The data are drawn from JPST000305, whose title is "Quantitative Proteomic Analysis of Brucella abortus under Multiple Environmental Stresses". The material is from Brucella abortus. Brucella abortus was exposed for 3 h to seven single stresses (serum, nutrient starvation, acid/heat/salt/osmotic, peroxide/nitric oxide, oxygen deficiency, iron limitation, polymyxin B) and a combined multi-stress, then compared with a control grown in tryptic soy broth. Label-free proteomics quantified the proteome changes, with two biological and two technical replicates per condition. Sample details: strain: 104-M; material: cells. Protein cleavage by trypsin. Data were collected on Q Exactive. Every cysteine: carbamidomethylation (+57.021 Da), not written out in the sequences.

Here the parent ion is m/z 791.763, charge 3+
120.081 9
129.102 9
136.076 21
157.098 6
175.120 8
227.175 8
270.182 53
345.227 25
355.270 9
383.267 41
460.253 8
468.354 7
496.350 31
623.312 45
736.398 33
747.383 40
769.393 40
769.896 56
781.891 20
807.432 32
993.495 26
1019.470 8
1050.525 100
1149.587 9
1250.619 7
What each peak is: {"a2+": 129.10, "imm Y": 136.08, "b2+": 157.10, "y1+": 175.12, "int(IL)": 227.18, "b3+": 270.18, "y3+": 345.23, "a4+": 355.27, "b4+": 383.27, "y4+": 460.25, "a5+": 468.35, "b5+": 496.35, "y5+": 623.31, "y6+": 736.40, "y16++": 781.89, "y7+": 807.43, "y9+": 993.50, "y10+": 1050.53, "y11+": 1149.59, "y12+": 1250.62}
Matches:
1) GVILLLDSPGGTTVGGEAIYDAVR - 0.99
Formula: C105H173N27O35 | Calculated mass: 2372.2587 Da | Cleavages seen: 15 of 23 | Protein: SppA, signal peptide peptidase SppA (sppA, Q57FM2) | Position in protein: 85-108 | Organism: Brucella abortus | Observed mass: 2372.267 Da